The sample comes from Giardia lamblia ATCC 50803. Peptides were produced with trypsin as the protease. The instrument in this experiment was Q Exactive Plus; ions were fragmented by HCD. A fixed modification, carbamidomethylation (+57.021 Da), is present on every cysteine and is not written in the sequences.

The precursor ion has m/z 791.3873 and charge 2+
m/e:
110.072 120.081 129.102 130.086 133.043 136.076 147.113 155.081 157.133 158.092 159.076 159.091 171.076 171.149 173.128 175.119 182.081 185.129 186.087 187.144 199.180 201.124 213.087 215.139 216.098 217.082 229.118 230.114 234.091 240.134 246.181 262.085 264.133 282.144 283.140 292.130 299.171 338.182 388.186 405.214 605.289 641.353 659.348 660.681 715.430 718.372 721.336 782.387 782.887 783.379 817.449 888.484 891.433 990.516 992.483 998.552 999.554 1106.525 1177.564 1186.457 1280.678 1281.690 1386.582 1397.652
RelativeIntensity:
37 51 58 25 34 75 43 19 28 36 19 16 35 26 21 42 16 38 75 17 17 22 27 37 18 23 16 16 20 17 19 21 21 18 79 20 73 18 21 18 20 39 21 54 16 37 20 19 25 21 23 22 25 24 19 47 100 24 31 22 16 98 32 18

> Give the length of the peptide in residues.
The peptide has 14 residues.

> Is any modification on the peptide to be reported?
Nope.

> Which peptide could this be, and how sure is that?
QYLANTVASLDACR
Match probability: 99%

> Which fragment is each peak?
y1 = 175.119, y6 = 721.336, y8 = 891.433, y9 = 992.483, y10 = 1106.525, y11 = 1177.564, b2 = 292.130, b3 = 405.214, y1-NH3 = 158.092, b3-NH3 = 388.186, a2 = 264.133, precursor-H2O(2+) = 782.387, imm(C(cam)) = 133.043, imm(Y) = 136.076, precursor-H2O(2+) M+1 = 782.887